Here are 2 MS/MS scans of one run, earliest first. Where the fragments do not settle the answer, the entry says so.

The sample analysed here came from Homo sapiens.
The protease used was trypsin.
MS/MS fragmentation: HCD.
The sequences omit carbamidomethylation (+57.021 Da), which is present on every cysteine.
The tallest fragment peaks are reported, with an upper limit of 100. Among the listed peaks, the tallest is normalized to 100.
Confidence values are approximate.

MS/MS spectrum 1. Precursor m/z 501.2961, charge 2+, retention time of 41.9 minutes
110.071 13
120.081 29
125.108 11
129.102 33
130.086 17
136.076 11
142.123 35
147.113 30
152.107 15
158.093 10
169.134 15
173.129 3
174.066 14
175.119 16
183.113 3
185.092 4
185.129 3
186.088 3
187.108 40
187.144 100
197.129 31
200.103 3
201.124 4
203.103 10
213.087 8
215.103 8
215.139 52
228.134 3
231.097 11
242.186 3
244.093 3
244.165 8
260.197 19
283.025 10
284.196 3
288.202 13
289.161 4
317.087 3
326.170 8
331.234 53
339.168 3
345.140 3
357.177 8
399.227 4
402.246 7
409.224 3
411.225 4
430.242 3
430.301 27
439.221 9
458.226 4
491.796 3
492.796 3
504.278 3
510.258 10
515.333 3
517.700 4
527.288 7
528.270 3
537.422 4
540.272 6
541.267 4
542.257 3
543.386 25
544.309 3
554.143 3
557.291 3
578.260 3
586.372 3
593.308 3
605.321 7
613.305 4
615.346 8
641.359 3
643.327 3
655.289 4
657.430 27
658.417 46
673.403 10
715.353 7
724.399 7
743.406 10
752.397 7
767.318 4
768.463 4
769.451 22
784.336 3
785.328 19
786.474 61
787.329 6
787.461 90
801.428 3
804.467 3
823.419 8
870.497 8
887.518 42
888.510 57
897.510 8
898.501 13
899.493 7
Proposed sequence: LTEN[Deamidated]LVALK, leaning / LTENLVALK isolated at M+1, doubtful
Either deamidation, or the instrument picked a heavier isotope.
Annotated peaks (top candidate): 187.14 is a2, 787.46 is y7, 888.51 is y8, 331.23 is y3, 215.14 is b2, 658.42 is y6, 129.10 is y1-H2O, 197.13 is b2-H2O, 147.11 is y1, 430.30 is y4, 543.39 is y5, 769.45 is y7-H2O, 260.20 is y2, 130.09 is y1-NH3, 231.10 is internal TE, 203.10 is internal TE-CO, 213.09 is internal TE-H2O, 870.50 is y8-H2O, 326.17 is b3-H2O, 399.23 is internal N[Deamidated]LVA, 242.19 is y2-H2O, 185.13 is internal AL, 284.20 is internal LVA

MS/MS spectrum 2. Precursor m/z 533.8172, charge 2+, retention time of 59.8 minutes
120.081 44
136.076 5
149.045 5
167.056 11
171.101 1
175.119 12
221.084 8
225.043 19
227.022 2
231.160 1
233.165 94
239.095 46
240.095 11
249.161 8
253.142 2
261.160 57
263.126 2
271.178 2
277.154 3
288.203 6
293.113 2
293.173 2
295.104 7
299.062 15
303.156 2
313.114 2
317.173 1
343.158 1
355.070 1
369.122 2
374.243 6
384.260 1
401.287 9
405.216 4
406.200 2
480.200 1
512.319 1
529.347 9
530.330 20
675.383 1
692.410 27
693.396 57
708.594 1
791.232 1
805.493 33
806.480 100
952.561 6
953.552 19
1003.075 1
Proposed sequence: LFLYQ[Deamidated]ILR, confident
Annotated peaks: 806.48 is y6, 233.17 is a2, 261.16 is b2, 693.40 is y5, 120.08 is imm F, 530.33 is y4, 953.55 is y7, 175.12 is y1, 401.29 is y3, 249.16 is internal LY-CO, 374.24 is b3, 288.20 is y2, 136.08 is imm Y, 277.15 is internal LY, 406.20 is internal LYQ[Deamidated], 293.11 is internal YQ[Deamidated], 271.18 is y2-NH3, 512.32 is y4-H2O, 384.26 is y3-NH3